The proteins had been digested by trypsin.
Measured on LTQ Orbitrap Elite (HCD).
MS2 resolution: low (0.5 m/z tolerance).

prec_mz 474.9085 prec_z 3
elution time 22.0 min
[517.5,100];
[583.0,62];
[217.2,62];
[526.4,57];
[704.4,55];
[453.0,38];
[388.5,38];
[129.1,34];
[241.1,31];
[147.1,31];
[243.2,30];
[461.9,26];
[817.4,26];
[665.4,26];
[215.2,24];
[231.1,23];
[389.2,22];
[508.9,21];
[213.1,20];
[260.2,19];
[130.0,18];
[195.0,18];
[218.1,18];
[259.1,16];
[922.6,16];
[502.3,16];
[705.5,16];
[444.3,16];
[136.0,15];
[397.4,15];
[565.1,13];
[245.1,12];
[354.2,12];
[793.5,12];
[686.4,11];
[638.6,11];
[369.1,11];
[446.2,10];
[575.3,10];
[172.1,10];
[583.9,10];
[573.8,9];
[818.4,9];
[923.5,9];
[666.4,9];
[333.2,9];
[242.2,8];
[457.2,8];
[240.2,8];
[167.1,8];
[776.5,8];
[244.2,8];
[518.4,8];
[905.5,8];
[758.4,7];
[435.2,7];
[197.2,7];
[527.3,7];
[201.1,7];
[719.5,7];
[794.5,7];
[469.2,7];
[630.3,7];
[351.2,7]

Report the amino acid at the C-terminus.
Lysine, K.

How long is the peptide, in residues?
11 residues.

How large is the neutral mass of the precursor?
1421.704 Da, i.e. (m/z − 1.00728) × 3.

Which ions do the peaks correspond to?
129.1 y1-H2O
136.0 imm. Y
147.1 y1
231.1 a2
241.1 b2-H2O
243.2 y2-NH3
259.1 b2
260.2 y2
333.2 y5++
351.2 y8+++
354.2 b3-H2O
397.4 y6++
461.9 y7++
469.2 p-H2O+++
502.3 y4
526.4 y8++
583.0 y9++
630.3 b5
665.4 y5
666.4 y5 isotope
758.4 b6
776.5 y6-NH3
793.5 y6
794.5 y6 isotope
905.5 y7-NH3
922.6 y7
923.5 y7 isotope

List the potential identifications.
EELEEQYNKLK
Assignment confidence: high, 99%

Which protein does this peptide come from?
ATP-grasp domain-containing protein (Ccel_3257, B8I0Z0, Ruminiclostridium cellulolyticum), residues 176 to 186.

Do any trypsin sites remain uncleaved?
Total missed: 1 (after K9).

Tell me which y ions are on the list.
y1, y2, y4, y5, y6, y7, y8 and y9.

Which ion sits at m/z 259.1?
m/z 259.1: b2, the first 2 residues (EE), charge 1+.